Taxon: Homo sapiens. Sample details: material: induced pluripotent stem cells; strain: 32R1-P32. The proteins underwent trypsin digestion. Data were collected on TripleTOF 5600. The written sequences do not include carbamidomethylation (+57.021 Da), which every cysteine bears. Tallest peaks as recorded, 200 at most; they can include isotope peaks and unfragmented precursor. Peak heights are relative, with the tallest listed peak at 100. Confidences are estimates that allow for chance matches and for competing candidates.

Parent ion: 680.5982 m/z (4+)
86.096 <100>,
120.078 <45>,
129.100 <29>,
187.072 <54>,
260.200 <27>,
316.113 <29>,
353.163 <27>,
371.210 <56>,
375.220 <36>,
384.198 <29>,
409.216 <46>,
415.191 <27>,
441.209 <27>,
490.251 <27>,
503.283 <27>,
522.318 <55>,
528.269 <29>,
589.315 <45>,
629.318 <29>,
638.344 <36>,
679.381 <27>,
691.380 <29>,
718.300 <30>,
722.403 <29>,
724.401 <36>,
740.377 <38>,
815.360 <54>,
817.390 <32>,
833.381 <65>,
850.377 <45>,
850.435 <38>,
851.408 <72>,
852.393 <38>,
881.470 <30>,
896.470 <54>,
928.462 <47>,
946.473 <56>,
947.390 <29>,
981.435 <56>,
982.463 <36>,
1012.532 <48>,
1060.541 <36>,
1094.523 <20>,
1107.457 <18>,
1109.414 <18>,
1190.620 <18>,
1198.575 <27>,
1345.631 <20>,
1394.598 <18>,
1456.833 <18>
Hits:
1. DAEVIVDWRPLDDALDSSSILYAR (0.90)
Modified residues: none
Molecular formula: C120H187N31O41
Precursor mass error: +5.0 ppm
Intensity explained: 21%
Cleavages seen: 6 of 23
Protein: TBC1 domain family member 15 (TBC1D15, Q8TC07)
Species: Homo sapiens
Observed mass: 2718.364 Da
Residues the ladder does not order: D1-A2, V6-D16, S17-L21, Y22-R24
Peak annotations:
86.096: imm(L/I)
187.072: b2
316.113: b3
409.216: y3
415.191: b4
528.269: b5
589.315: y11-H2O^2+
896.470: y8